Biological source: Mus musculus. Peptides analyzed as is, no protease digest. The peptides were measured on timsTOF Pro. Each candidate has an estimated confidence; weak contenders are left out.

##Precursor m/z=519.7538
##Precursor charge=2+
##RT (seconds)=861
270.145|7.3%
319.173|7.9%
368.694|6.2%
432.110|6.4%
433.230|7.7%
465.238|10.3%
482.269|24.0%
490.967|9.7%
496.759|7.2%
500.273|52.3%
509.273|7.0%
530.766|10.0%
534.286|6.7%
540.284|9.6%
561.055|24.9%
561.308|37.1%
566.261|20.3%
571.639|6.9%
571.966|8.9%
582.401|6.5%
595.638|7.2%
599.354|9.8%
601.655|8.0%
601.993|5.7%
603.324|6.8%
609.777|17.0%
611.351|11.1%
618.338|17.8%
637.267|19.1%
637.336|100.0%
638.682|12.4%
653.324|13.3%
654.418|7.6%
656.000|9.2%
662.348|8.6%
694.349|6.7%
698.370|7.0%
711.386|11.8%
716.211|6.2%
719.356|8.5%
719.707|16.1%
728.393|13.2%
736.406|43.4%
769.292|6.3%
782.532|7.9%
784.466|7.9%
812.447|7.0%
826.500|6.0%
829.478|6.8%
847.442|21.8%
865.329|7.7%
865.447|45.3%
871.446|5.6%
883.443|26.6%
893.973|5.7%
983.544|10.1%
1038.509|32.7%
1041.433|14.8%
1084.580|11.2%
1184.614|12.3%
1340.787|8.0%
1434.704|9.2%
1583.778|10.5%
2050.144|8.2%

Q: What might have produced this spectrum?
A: [Acetyl]-MEVPRLDH
Chance of being right: 99%

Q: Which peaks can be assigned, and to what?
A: y5^2 319.17; y7^2 433.23; internal-EVPR 482.27; y4 540.28; y5 637.34; y6 736.41; y7-H2O 847.44; y7 865.45; b7 883.44

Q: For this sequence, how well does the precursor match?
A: That is an error of -3.2 ppm, since the calculated m/z is 519.7555.

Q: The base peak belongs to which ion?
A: m/z 637.336 = y5; the last 5 residues (PRLDH), charge 1+.

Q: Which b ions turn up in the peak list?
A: b7.

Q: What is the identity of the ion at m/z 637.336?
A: The identity of the m/z 637.336 peak is y5: the last 5 residues (PRLDH), charge 1+.